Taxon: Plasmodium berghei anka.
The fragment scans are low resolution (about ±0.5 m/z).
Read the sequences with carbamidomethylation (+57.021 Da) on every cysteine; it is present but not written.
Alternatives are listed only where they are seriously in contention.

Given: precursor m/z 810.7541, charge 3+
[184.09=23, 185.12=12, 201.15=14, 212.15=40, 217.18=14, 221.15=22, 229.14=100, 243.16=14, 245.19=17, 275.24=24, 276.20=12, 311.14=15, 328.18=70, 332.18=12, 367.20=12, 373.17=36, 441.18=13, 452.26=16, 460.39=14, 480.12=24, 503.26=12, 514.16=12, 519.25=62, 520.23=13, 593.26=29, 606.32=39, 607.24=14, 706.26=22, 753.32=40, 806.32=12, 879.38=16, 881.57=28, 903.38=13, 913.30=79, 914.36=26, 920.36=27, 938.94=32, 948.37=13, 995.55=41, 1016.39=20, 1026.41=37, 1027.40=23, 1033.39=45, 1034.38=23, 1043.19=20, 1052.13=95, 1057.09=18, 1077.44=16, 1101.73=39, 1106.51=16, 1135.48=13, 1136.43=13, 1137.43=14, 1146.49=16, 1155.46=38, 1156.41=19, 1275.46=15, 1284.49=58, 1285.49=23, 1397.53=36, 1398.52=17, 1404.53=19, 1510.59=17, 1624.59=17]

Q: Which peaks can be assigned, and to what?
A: y2 at 275.24; y4 at 519.25; y5 at 606.32; y6 at 753.32; y7 at 913.30; y8 at 1026.41; y9 at 1155.46; y10 at 1284.49; y11 at 1397.53; y12 at 1510.59; y13 at 1624.59; y14²⁺ at 881.57; y15²⁺ at 938.94; y16²⁺ at 995.55; y17²⁺ at 1052.13; y18²⁺ at 1101.73; b2 at 229.14; b3 at 328.18; b4 at 441.18; b4²⁺ at 221.15; b7 at 806.32; b8 at 920.36; b9 at 1033.39; b10 at 1146.49; b11 at 1275.46; b12 at 1404.53; y9-H2O at 1137.43; y17-H2O²⁺ at 1043.19; b8-NH3 at 903.38; b9-NH3 at 1016.39; y4+i at 520.23; y5+i at 607.24; y7+i at 914.36; y8+i at 1027.40; b9+i at 1034.38; y9+i at 1156.41; y10+i at 1285.49; y11+i at 1398.52

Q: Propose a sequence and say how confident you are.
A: NNVLIDHNLLEELCFSPFKK
Confidence in the match: 99%
Lower-ranked matches: none close

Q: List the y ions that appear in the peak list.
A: y2, y4, y5, y6, y7, y8, y9, y10, y11, y12, y13, y14, y15, y16, y17 and y18.

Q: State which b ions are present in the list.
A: b2, b3, b4, b7, b8, b9, b10, b11 and b12.